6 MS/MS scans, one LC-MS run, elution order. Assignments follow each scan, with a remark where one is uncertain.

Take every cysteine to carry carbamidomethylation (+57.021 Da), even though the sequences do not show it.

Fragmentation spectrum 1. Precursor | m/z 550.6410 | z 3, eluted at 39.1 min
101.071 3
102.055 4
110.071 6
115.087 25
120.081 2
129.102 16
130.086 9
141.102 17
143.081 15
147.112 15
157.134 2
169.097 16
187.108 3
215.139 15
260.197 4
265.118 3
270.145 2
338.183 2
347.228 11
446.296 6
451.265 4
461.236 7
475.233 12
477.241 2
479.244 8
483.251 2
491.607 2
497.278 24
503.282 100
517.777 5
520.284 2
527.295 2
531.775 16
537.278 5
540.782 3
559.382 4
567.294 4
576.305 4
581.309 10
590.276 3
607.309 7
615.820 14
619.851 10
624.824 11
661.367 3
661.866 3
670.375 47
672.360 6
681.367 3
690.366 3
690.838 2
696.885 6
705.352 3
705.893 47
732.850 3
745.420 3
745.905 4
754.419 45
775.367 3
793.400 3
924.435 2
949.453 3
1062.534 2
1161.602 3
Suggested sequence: AAPATGNRNTHLVSLK [almost certain]
Modifications: none
Formula: C70H120N24O22
Bond coverage: 9 of 15
Protein's organism: Homo sapiens
Stretches of unproven order: G6-H11
Fragment assignments: y_1 = 147.112, y_2 = 260.197, y_3 = 347.228, y_4 = 446.296, y_5 = 559.382, y_11++ = 619.851, y_12++ = 670.375, y_13++ = 705.893, y_14++ = 754.419, y_14+++ = 503.282, b_2 = 143.081, y_1-H2O = 129.102, y_1-NH3 = 130.086, y_4-NH3++ = 215.139, y_12-H2O++ = 661.367, y_12-NH3++ = 661.866, y_13-H2O++ = 696.885, y_14-H2O++ = 745.420, y_14-NH3++ = 745.905, a_2 = 115.087, AP-CO internal = 141.102, AP internal = 169.097, VS internal = 187.108, PAT internal = 270.145, THLV internal = 451.265, Imm-H = 110.071

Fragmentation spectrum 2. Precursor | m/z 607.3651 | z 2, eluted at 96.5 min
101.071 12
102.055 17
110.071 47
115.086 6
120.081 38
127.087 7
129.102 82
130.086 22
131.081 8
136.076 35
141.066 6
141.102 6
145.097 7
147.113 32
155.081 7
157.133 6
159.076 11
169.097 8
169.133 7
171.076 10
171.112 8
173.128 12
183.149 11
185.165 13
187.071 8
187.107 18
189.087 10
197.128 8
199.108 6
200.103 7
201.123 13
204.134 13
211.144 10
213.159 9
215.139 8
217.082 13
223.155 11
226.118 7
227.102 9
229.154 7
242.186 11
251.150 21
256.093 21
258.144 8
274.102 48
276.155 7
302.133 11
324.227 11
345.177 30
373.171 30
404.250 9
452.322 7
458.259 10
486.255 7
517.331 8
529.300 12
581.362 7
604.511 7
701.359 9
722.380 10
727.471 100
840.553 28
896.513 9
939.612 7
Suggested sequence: ASDVLPILKEK via the M+1 peak [almost certain]
Modifications: none
Formula: C55H97N13O17
Bond coverage: 8 of 10
Protein's organism: Homo sapiens
Stretches of unproven order: A1-S2, P6-I7
Fragment assignments: y_1 = 147.113, y_2 = 276.155, y_3 = 404.250, y_4 = 517.331, y_6 = 727.471, y_7 = 840.553, b_2 = 159.076, b_3 = 274.102, b_4 = 373.171, b_5 = 486.255, y_1-H2O = 129.102, y_1-NH3 = 130.086, y_2-H2O = 258.144, b_2-H2O = 141.066, b_3-H2O = 256.093, a_2 = 131.081, a_4 = 345.177, a_5 = 458.259, SDV internal = 302.133, LPI internal = 324.227, PILK internal = 452.322, PILKE internal = 581.362, Imm-E = 102.055

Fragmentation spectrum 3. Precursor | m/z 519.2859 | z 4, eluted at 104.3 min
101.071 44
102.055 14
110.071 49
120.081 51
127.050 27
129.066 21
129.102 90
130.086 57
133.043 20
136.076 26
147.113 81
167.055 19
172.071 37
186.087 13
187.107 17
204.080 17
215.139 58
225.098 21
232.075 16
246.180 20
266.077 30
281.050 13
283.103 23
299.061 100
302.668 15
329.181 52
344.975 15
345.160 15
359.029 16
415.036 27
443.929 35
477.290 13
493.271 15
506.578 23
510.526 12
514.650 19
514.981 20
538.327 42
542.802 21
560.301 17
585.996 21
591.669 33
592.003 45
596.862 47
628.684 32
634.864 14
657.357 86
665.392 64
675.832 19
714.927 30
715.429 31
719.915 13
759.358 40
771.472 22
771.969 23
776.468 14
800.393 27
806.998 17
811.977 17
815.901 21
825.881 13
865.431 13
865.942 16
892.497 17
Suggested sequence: NGQCALVHAALRGHLEVVK via the M+2 peak [almost certain]
Modifications: only the fixed ones
Formula: C89H150N30O25S
Bond coverage: 9 of 18
Protein's organism: Homo sapiens
Stretches of unproven order: N1-G2, A9-V17
Fragment assignments: y_1 = 147.113, y_2 = 246.180, y_11++ = 596.862, y_12++ = 665.392, y_12+++ = 443.929, y_13++ = 714.927, y_14++ = 771.472, y_14+++ = 514.650, y_15++ = 806.998, y_15+++ = 538.327, y_16+++ = 591.669, b_2 = 172.071, y_1-H2O = 129.102, y_1-NH3 = 130.086, b_3-NH3 = 283.103, CAL internal = 345.160, Imm-Q = 101.071, Imm-E = 102.055, Imm-H = 110.071, Imm-C(cam) = 133.043, y_14+++ M+1 = 514.981, y_16+++ M+1 = 592.003, y_13++ M+1 = 715.429, y_14++ M+1 = 771.969

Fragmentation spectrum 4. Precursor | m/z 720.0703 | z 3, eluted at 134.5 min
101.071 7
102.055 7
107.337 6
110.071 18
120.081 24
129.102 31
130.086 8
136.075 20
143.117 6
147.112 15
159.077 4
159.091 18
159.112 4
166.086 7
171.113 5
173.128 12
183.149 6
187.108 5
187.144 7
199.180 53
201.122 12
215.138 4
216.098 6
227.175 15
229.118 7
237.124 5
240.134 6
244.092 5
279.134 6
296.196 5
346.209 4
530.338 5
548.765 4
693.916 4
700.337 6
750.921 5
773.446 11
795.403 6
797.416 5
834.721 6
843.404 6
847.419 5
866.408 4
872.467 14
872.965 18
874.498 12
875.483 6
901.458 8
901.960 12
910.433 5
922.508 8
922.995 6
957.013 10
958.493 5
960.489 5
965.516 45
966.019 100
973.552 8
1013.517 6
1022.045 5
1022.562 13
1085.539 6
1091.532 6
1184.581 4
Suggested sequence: IISVNEDVTLRSALDRNLK via the M+2 peak [more likely than not]; else IISVN[Deamidated]EDVTLRSALDRNLK via the M+1 peak [less likely]
The extra dalton could be deamidation or an isotope peak.
Protein's organism: Homo sapiens
Fragment assignments for the leading candidate: y_1 = 147.112, y_4 = 530.338, y_13++ = 750.921, y_15++ = 872.467, y_17++ = 965.516, y_18++ = 1022.045, b_2 = 227.175, y_1-H2O = 129.102, y_1-NH3 = 130.086, y_17-NH3++ = 957.013, b_3-H2O = 296.196, a_2 = 199.180, Imm-E = 102.055, y_15++ M+1 = 872.965, y_17++ M+1 = 966.019

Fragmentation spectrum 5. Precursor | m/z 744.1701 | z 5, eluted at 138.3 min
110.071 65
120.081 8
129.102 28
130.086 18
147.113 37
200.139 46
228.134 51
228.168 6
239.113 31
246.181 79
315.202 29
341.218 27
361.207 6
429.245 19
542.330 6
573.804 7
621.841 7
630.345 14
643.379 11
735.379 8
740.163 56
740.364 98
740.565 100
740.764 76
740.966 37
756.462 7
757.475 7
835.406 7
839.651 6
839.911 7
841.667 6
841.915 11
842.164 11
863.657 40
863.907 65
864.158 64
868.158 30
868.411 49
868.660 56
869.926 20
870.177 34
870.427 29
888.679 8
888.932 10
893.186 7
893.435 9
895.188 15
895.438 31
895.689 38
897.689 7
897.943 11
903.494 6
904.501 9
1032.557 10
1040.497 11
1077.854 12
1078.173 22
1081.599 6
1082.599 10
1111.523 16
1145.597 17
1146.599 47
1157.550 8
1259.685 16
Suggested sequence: HTIFGRVCQGIGMVNRVGMVETNSQDRPVDDVK via the M+2 peak [about even]
Fragment assignments: y_1 = 147.113, y_2 = 246.181, y_3 = 361.207, b_2 = 239.113, y_1-H2O = 129.102, y_1-NH3 = 130.086, prec-H2O^5 = 740.163, prec-NH3^5 = 740.364, GIG internal = 228.134, Imm-H = 110.071, Imm-F = 120.081, prec-NH3^5 M+1 = 740.565, prec-NH3^5 M+2 = 740.764, prec-NH3^5 M+3 = 740.966

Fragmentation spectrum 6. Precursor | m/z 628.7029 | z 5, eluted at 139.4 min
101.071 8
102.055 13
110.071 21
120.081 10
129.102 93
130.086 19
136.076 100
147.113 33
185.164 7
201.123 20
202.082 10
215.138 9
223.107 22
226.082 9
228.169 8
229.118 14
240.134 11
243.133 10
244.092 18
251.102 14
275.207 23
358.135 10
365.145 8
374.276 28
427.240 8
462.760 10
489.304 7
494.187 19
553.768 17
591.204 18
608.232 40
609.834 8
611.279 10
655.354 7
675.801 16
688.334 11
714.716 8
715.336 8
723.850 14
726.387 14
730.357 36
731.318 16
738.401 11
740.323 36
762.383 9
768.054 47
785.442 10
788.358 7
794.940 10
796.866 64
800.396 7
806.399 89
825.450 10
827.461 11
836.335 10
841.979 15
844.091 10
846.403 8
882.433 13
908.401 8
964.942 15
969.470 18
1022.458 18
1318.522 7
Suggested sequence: YSNENLDLARAQAVLEEDHYGMEDVKK via the M+2 peak [almost certain]
Modifications: none
Formula: C134H209N37O48S
Bond coverage: 19 of 26
Protein's organism: Homo sapiens
Stretches of unproven order: Y1-S2, L6-D7, A9-Q12, G21-E23
Fragment assignments: y_1 = 147.113, y_2 = 275.207, y_3 = 374.276, y_4 = 489.304, y_7 = 806.399, y_8 = 969.470, y_9++ = 553.768, y_10++ = 611.279, y_11++ = 675.801, y_12++ = 740.323, y_13++ = 796.866, y_14++ = 846.403, y_19+++ = 730.357, y_20+++ = 768.054, y_22+++ = 844.091, b_2 = 251.102, b_3 = 365.145, b_4 = 494.187, b_5 = 608.232, b_7 = 836.335, b_12++ = 688.334, b_13++ = 723.850, y_1-H2O = 129.102, y_1-NH3 = 130.086, y_12-H2O++ = 731.318, y_13-NH3++ = 788.358, b_5-NH3 = 591.204, b_13-NH3++ = 715.336, a_2 = 223.107, LD-CO internal = 201.123, SN internal = 202.082, LE-CO internal = 215.138, NE-H2O internal = 226.082, VK internal = 228.169, LD internal = 229.118, LE internal = 243.133, NE internal = 244.092, NEN internal = 358.135, ARAQ internal = 427.240, Imm-Q = 101.071, Imm-E = 102.055, Imm-H = 110.071, Imm-Y = 136.076

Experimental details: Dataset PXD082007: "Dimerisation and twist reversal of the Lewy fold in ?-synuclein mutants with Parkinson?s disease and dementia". The sample derives from Homo sapiens. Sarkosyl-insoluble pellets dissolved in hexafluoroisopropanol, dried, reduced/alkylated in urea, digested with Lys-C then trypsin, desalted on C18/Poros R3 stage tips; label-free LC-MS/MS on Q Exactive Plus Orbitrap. Experimental condition: material: brain; extract: sarkosyl-insoluble fraction; method: label-free LC-MS/MS, Q Exactive Plus. Enzyme used for proteolysis: trypsin. Frag. method: HCD.